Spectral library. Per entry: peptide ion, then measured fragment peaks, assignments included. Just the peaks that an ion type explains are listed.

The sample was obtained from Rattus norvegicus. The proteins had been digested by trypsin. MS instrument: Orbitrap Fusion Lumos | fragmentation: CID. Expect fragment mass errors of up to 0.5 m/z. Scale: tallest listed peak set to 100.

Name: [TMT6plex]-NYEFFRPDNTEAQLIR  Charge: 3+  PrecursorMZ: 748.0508
344.19 [5] = b1
507.30 [4] = b2
543.94 [31] = b6++
600.40 [22] = y5
636.35 [31] = b3
637.25 [7] = b3 M+1
649.78 [100] = b8++
730.34 [9] = y12++
742.41 [25] = parent-H2O+++
783.39 [16] = b4
784.40 [5] = b4 M+1
804.19 [62] = y13++
822.12 [40] = b11++
830.51 [7] = y7
857.75 [17] = b12++
921.68 [63] = b13++
927.50 [9] = y8-NH3
930.45 [6] = b5
931.49 [4] = b5 M+1
944.51 [74] = y8
945.50 [27] = y8 M+1
950.27 [20] = y15++
977.96 [28] = b14++
1034.50 [26] = b15++
1059.58 [4] = y9
1069.54 [13] = b6-NH3
1070.54 [5] = b6-NH3 M+1
1156.63 [29] = y10
1157.61 [14] = y10 M+1
Probability: 0.99

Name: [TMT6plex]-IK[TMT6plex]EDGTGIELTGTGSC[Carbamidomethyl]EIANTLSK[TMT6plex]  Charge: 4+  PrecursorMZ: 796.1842
376.22 [47] = y1
377.21 [8] = y1 M+1
463.28 [100] = y2
464.34 [12] = y2 M+1
576.43 [45] = y3
577.39 [8] = y3 M+1
677.50 [18] = y4
678.60 [8] = y4 M+1
758.11 [39] = b10++
773.41 [24] = y5-H2O
774.36 [61] = y5-NH3
791.45 [8] = y5
808.70 [35] = b11++
844.53 [14] = y6-H2O
862.48 [16] = y6
887.62 [28] = b13++
1104.32 [64] = b17++
1160.52 [20] = b18++
1196.39 [34] = b19++
1253.45 [22] = b20++
Probability: 0.99

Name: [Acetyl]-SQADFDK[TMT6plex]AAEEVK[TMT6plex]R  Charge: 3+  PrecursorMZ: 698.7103
230.16 [5] = a2
240.08 [2] = b2-H2O
380.78 [12] = y4++
444.08 [2] = b4
463.67 [93] = y8+++
516.41 [5] = y7++
551.02 [100] = y10+++
649.94 [10] = y13-H2O+++
689.37 [8] = b6-NH3
690.30 [3] = b6-NH3 M+1
692.70 [24] = parent-H2O+++
752.40 [4] = y9++
760.62 [4] = y4
825.91 [9] = y10++
883.40 [9] = y11++
960.62 [20] = y6 or b13++
983.26 [2] = y13++
1134.54 [2] = b8
1205.64 [2] = b9
1334.68 [7] = b10
1463.69 [3] = b11
Probability: 0.99

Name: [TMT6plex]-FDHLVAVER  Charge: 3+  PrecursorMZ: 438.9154
175.10 [4] = y1
304.13 [2] = y2
315.23 [68] = b3++
343.86 [5] = y6++
362.80 [12] = b4-H2O++
371.78 [99] = b4++
403.22 [15] = y3
404.20 [2] = y3 M+1
412.34 [16] = y7++ or b5-H2O++
421.20 [43] = b5++
432.96 [51] = parent-H2O+++
456.85 [16] = b6++
474.26 [77] = y4
475.25 [11] = y4 M+1
492.21 [13] = b2
493.22 [2] = b2 M+1
506.44 [3] = b7++
570.92 [8] = b8++
573.26 [100] = y5
574.29 [18] = y5 M+1
611.31 [7] = b3-H2O
612.26 [2] = b3-H2O M+1
629.31 [64] = b3
630.29 [12] = b3 M+1
686.38 [11] = y6
687.34 [3] = y6 M+1
742.38 [3] = b4
743.26 [2] = b4 M+1
Probability: 0.99